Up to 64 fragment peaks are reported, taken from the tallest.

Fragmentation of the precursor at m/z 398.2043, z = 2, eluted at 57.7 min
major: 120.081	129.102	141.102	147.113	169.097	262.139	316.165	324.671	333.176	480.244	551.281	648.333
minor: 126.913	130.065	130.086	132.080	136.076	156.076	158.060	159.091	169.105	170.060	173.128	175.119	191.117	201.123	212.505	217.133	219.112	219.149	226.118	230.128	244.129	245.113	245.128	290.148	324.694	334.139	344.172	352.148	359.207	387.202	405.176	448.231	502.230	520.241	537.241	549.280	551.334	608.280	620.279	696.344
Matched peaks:
147.113  y(1)+
262.139  y(2)+
333.176  y(3)+
480.244  y(4)+
551.281  y(5)+
648.333  y(6)+
324.671  y(6)++
245.128  b(2)+
316.165  b(3)+
129.102  y(1)-H2O+
130.086  y(1)-NH3+
244.129  y(2)-H2O+
245.113  y(2)-NH3+
217.133  a(2)+
141.102  PA-CO internal
169.097  PA internal
191.117  AF-CO internal
219.112  AF internal
290.148  AFA internal
334.139  FAD internal
387.202  PAFA internal
405.176  AFAD internal
502.230  PAFAD internal
120.081  imm. F
Best match: FPAFADK
How sure: 99%
Error: -2.8 ppm; Bond coverage: 6 of 6; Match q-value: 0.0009; Observed mass: 794.394 Da; Order not shown by the fragments: none

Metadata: Sample origin: Marchantia polymorpha. Digestion protease: trypsin. The instrument in this experiment was Orbitrap Exploris 480; ions were fragmented by HCD.